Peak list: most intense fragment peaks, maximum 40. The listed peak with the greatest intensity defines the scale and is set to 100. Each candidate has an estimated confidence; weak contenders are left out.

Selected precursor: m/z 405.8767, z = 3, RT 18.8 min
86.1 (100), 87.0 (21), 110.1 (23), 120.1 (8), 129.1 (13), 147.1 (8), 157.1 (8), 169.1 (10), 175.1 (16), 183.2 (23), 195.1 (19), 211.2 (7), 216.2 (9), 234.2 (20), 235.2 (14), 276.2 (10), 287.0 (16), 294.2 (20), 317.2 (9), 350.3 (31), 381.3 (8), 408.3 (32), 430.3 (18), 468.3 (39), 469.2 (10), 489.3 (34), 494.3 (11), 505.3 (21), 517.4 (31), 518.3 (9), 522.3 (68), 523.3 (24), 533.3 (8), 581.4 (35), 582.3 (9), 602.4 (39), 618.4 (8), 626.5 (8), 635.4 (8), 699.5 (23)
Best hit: HGVNNLLSM[Oxidation]SK [confident, 99%]
Elemental formula: C50H86N16O17S
Error: +0.4 ppm
Cleavages seen: 9 of 10
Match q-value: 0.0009
Protein match: RRM domain-containing protein (TGME49_230160, S8GKG7)
Residues: 71-81
Organism: Toxoplasma gondii
Observed mass: 1214.608 Da
Fragment annotation: 86.1 is imm. L/I | 522.3 is b5 | 468.3 is y4 | 581.4 is y5 | 408.3 is b4 | 523.3 is b5 iso1 | 110.1 is imm. H | 234.2 is y2 | 294.2 is b3 | 195.1 is b2 | 129.1 is y1-18 | 469.2 is y4 iso1 | 276.2 is b3-18 | 582.3 is y5 iso1 | 216.2 is y2-18 | 381.3 is y3 | 618.4 is b6-17 | 147.1 is y1 | 635.4 is b6

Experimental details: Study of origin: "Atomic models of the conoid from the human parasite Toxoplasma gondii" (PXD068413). Material from Toxoplasma gondii was analysed. Protease used: trypsin. Spectra from Orbitrap Eclipse. The fragment scans are low resolution (about ±0.5 m/z).